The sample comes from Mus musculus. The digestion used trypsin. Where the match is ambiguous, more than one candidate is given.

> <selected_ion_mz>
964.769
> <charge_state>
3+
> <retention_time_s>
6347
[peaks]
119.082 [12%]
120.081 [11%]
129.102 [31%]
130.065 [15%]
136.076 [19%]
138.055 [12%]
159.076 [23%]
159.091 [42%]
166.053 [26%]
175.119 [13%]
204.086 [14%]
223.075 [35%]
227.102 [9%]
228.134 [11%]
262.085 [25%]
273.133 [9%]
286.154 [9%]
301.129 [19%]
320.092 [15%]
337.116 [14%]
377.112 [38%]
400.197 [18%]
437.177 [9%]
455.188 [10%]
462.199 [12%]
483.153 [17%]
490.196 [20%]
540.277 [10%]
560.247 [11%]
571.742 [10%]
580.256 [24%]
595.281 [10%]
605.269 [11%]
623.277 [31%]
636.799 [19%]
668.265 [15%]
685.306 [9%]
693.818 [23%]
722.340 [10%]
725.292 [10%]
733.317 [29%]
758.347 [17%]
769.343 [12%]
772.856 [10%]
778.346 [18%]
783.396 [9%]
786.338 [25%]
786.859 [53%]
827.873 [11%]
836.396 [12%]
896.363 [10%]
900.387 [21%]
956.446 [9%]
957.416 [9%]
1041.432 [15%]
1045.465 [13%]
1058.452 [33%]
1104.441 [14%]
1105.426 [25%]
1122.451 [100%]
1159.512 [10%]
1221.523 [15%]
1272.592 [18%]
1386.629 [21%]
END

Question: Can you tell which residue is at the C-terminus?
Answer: Methionine [M].

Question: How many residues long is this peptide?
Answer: 27 amino acid residues.

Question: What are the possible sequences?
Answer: TC[Carbamidomethyl]DIKDPSQNINWVVPEGGGGPAYNGM[Oxidation]
Match confidence: 99%

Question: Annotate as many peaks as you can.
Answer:
mz,ion
136.076,Y immonium
159.076,y2-CH4SO
159.091,W immonium
166.053,y1
223.075,y2
227.102,internal-PE
228.134,internal-NI
262.085,b2
273.133,internal-NW-CO
286.154,internal-WV
301.129,internal-NW
320.092,y3-NH3
337.116,y3
377.112,b3
400.197,internal-NWV
455.188,internal-PEGGGG
462.199,a4
483.153,y4-NH3
490.196,b4
540.277,internal-PSQNI
571.742,b10-NH3(2+)
580.256,b10(2+)
636.799,b11(2+)
668.265,y6
685.306,b12-NH3(2+)
693.818,b12(2+)
725.292,y7
733.317,b6
778.346,b13-NH3(2+)
786.859,b13(2+)
827.873,b14-NH3(2+)
836.396,b14(2+)
896.363,y10
900.387,b8-NH3
1045.465,b9
1058.452,y12-CH4SO
1104.441,y12-H2O
1105.426,y12-NH3
1122.451,y12
1159.512,b10
1221.523,y13
1272.592,b11
1386.629,b12